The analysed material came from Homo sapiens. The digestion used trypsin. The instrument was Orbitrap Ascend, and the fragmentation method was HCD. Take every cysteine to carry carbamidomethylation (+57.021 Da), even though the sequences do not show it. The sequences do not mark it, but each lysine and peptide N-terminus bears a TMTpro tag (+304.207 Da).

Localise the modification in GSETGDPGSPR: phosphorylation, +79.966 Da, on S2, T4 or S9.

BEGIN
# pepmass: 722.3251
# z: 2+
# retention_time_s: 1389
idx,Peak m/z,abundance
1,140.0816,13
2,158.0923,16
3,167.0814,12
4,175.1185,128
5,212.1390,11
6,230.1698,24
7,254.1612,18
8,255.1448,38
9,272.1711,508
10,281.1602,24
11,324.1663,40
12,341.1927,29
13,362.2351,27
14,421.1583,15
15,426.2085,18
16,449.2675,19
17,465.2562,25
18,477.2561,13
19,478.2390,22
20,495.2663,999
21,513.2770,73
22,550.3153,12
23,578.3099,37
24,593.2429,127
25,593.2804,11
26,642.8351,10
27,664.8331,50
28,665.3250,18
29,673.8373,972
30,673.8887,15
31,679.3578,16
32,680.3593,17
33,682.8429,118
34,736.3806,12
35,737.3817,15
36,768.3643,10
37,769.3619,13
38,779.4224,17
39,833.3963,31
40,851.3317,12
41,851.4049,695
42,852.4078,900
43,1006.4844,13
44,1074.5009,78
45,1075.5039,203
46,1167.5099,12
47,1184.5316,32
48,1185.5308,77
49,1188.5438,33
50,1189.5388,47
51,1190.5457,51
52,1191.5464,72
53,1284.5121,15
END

The modified site is S9, giving GSETGDPGS(ph)PR. With the modification on S9 there is a fit to y5 at 593.2429, b4 at 679.3578 and b6 at 851.4049; with it on T4 there is not. b3 at 578.3099, y5 at 593.2429 and b6 at 851.4049 will fit S9 but will not fit S2.

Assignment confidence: 99%
Interpreted peaks:
158.0923,y1-NH3
175.1185,y1
254.1612,y2-H2O
255.1448,y2-NH3
272.1711,y2
341.1927,y3-H3PO4
362.2351,b1
421.1583,y3-H2O
449.2675,b2
495.2663,y5-H3PO4
550.3153,a3
578.3099,b3
593.2429,y5
679.3578,b4
736.3806,b5
768.3643,y8-H3PO4
833.3963,b6-H2O
851.4049,b6
1074.5009,b9-H3PO4